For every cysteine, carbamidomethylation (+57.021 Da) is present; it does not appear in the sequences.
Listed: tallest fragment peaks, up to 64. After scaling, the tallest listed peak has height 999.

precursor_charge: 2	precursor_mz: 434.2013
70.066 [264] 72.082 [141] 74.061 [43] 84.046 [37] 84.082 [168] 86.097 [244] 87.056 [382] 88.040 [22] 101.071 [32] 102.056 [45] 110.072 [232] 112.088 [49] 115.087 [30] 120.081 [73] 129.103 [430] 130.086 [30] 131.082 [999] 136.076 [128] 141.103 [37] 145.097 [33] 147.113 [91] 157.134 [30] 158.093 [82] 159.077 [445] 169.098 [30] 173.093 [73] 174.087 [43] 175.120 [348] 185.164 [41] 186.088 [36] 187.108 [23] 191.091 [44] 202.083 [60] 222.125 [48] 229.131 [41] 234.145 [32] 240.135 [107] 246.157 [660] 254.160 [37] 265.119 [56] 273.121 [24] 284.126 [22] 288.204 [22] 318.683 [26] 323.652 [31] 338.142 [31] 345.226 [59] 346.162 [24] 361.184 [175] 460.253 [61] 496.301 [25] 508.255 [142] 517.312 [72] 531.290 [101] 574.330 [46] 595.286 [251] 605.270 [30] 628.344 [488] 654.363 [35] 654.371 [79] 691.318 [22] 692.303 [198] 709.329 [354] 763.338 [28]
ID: SANSFDAR [0.99]
Calculated monoisotopic mass: 866.3882 Da
Mass error: -0.2 ppm
Explained intensity: 55%
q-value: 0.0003
Source protein: Aconitate hydratase (acnA, A0ABY3YWV9)
Position in protein: 2-9
Protein's organism: Streptomyces rimosus
Observed mass: 866.388 Da
Labelled peaks: 175.12 -> y1; 246.16 -> y2; 361.18 -> y3; 508.26 -> y4; 595.29 -> y5; 709.33 -> y6; 159.08 -> b2; 273.12 -> b3; 158.09 -> y1-NH3; 229.13 -> y2-NH3; 691.32 -> y6-H2O; 692.30 -> y6-NH3; 346.16 -> y6-H2O^2; 763.34 -> y7-NH3; 131.08 -> a2; 174.09 -> int(NS-CO); 186.09 -> int(AN); 202.08 -> int(NS); 87.06 -> immonium N; 88.04 -> immonium D; 112.09 -> immonium R-NH3; 120.08 -> immonium F

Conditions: This one is from Streptomyces rimosus subsp. rimosus. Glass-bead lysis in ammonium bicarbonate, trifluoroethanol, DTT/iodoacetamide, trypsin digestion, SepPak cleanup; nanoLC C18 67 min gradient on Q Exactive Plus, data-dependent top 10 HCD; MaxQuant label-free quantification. Sample details: material: cells. Protein digestion was performed with trypsin. Peaks come from MaxQuant's processed lists, in which most multiply charged fragments are given as 1+.